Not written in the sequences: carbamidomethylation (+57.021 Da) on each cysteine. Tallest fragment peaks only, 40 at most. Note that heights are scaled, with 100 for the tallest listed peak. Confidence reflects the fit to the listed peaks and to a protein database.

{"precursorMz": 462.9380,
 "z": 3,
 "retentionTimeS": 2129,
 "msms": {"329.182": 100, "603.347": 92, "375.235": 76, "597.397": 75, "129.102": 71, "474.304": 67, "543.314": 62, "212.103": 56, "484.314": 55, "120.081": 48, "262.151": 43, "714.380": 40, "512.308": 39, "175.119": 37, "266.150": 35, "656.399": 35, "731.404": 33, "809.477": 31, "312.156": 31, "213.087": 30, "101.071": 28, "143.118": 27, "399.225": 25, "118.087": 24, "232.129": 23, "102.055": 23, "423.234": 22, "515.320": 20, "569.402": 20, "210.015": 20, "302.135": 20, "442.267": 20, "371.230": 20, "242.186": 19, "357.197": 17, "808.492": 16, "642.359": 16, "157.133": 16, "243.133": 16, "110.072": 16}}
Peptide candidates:
- KITEALQEVLSR (0.99)
Molecular formula: C60H107N17O20
Calculated monoisotopic mass: 1385.7878 Da
Share of listed intensity explained: 42%
Bond coverage: 8 of 11
Order taken from the database: K1-I2, T3-A5
Peak assignments: 603.347: y(5), 375.235: y(3), 474.304: y(4), 543.314: b(5), 262.151: y(2), 714.380: y(6)-NH3, 175.119: y(1), 656.399: b(6), 731.404: y(6), 101.071: imm Q, 102.055: imm E, 515.320: a(5), 302.135: int TEA, 242.186: b(2), 357.197: y(6)-H2O++
Likely co-fragmented peptide: LKELLPNV (2+, m/z 463.29): 118.087: y(1), 232.129: y(2), 329.182: y(3), 371.230: b(3), 442.267: y(4), 484.314: b(4), 597.397: b(5), 808.492: b(7)

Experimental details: Sample species: Toxoplasma gondii GT1. Conditions of this sample: material: tachyzoites. The enzyme used for digestion was trypsin. Measurements were performed with Q Exactive as the instrument.